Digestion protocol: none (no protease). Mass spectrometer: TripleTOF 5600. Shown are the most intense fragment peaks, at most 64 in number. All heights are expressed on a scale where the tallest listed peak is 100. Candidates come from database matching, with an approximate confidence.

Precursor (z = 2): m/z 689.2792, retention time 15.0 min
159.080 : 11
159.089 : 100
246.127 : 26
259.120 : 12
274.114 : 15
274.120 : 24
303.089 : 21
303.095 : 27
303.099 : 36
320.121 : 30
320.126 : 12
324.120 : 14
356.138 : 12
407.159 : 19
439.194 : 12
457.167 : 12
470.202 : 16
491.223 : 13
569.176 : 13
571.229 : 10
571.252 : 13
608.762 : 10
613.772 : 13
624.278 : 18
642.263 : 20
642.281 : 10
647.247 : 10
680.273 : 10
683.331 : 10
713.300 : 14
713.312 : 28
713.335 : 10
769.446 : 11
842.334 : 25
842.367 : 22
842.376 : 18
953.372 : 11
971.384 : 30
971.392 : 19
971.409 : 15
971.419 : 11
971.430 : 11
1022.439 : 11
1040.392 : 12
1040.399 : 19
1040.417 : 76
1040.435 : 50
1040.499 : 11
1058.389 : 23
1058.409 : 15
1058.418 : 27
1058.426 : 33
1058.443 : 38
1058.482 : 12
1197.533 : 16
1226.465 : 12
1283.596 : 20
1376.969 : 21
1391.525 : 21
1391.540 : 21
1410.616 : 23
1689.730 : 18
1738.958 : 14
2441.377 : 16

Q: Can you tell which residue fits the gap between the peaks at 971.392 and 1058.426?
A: A difference of 87.034 is observed; it matches serine (S), residue mass 87.032.

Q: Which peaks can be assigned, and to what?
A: 320.126 is y2+ | 407.159 is y3+ | 470.202 is b4+ | 571.229 is b5+ | 642.281 is b6+ | 713.312 is b7+ | 842.367 is b8+ | 971.392 is b9+ | 1058.426 is b10+ | 647.247 is y5-H2O+ | 324.120 is b3-NH3+ | 624.278 is b6-H2O+ | 953.372 is b9-H2O+ | 1040.417 is b10-H2O+ | 1226.465 is b11-H2O+ | 680.273 is parent-H2O++ | 159.089 is W immonium

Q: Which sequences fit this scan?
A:
1. NPEETAAEESWD [0.99]